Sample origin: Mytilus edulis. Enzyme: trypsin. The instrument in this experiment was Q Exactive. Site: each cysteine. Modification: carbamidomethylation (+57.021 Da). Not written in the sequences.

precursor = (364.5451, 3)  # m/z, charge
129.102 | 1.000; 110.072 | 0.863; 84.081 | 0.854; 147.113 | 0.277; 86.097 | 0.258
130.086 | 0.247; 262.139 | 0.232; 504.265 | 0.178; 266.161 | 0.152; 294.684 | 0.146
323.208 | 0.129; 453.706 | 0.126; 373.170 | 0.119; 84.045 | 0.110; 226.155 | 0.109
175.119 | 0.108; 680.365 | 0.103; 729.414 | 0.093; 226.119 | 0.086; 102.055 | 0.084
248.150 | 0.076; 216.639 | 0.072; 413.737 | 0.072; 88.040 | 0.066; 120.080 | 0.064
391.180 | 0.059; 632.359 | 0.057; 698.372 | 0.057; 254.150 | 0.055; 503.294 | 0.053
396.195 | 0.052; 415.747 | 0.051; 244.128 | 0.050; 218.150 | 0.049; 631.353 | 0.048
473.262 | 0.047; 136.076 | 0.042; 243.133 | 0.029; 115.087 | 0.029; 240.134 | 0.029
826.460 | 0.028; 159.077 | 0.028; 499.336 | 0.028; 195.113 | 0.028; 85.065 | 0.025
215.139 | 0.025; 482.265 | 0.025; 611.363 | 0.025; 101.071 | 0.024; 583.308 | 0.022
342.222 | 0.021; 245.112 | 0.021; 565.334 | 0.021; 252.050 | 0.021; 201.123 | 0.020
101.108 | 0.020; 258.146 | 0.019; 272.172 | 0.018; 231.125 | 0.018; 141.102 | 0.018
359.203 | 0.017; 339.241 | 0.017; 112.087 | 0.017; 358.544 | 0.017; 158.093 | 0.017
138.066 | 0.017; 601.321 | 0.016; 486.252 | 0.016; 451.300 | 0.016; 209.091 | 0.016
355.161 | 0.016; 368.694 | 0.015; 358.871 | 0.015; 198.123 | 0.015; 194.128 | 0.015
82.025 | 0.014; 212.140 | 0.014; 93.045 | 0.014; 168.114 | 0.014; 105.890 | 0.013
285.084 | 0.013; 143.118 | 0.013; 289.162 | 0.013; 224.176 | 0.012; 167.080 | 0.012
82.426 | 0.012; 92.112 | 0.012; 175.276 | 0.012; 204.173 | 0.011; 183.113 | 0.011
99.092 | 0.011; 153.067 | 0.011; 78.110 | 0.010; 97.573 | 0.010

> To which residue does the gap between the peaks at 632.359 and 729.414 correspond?
gap=97.055; residue=proline (P); residue mass=97.053

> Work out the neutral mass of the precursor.
That works out to 1090.613 Da: (m/z − 1.00728) × 3.

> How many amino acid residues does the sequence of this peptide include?
Peptide length = 9 residues.

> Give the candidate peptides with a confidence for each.
HKPPKLEDK
Probability: 99%
Next best: none

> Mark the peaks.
[(147.113, "y(1)"), (262.139, "y(2)"), (391.180, "y(3)"), (504.265, "y(4)"), (632.359, "y(5)"), (729.414, "y(6)"), (826.460, "y(7)"), (413.737, "y(7)++"), (266.161, "b(2)"), (294.684, "b(5)++"), (415.747, "b(7)++"), (473.262, "b(8)++"), (129.102, "y(1)-H2O"), (130.086, "y(1)-NH3"), (244.128, "y(2)-H2O"), (245.112, "y(2)-NH3"), (373.170, "y(3)-H2O"), (486.252, "y(4)-H2O"), (248.150, "b(2)-H2O"), (342.222, "b(6)-H2O++"), (358.544, "precursor-H2O+++"), (358.871, "precursor-NH3+++"), (195.113, "PP internal"), (215.139, "LE-CO internal"), (226.155, "KP internal"), (243.133, "LE internal"), (323.208, "KPP internal"), (339.241, "PKL internal"), (451.300, "KPPK internal"), (565.334, "PPKLE internal"), (583.308, "PKLED internal"), (680.365, "PPKLED internal"), (84.045, "imm(E-H2O)"), (84.081, "imm(K-NH3)"), (86.097, "imm(L/I)"), (88.040, "imm(D)"), (101.108, "imm(K)"), (102.055, "imm(E)"), (110.072, "imm(H)"), (359.203, "precursor-NH3+++ 13C")]

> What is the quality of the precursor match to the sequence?
Theoretical m/z 364.5451; mass error 0.0 ppm.

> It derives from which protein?
F-actin cross-linking protein (MEDL_7186, A0A8S3Q5J1), residues 320 to 328.

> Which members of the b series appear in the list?
b2, b5, b7 and b8.